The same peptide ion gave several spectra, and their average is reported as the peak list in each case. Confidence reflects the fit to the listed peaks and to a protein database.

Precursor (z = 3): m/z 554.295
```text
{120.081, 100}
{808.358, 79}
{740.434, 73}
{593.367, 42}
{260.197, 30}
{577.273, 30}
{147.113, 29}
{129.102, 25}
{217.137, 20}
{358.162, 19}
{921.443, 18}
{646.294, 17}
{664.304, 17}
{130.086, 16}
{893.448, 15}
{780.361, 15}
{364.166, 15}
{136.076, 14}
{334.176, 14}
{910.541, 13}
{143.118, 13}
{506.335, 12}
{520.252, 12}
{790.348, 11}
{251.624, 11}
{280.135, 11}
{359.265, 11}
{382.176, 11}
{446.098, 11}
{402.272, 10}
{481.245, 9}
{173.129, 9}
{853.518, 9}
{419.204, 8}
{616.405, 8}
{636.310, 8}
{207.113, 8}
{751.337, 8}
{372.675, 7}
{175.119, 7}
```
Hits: {"RDFTGSSGLFSFVLK": "99%"}
Theoretical neutral mass: 1659.8621 Da | Protein: Cystathionine beta-lyase MetC (metC, P06721)
Fragment assignments: 120.081 (imm(F)); 129.102 (y1-H2O); 130.086 (y1-NH3); 147.113 (y1); 251.624 (b4-H2O^2+); 260.197 (y2); 280.135 (b5-H2O^2+); 334.176 (internal SFV); 359.265 (y3); 364.166 (internal FSF-H2O); 382.176 (internal FSF); 419.204 (b3); 481.245 (internal FSFV); 506.335 (y4); 520.252 (b4); 577.273 (b5); 593.367 (y5); 636.310 (a6); 646.294 (b6-H2O); 664.304 (b6); 740.434 (y6); 751.337 (b7); 780.361 (a8); 790.348 (b8-H2O); 808.358 (b8); 853.518 (y7); 893.448 (a9); 910.541 (y8); 921.443 (b9)

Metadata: Sample source (organism): Escherichia coli. Method used for fragmentation: HCD.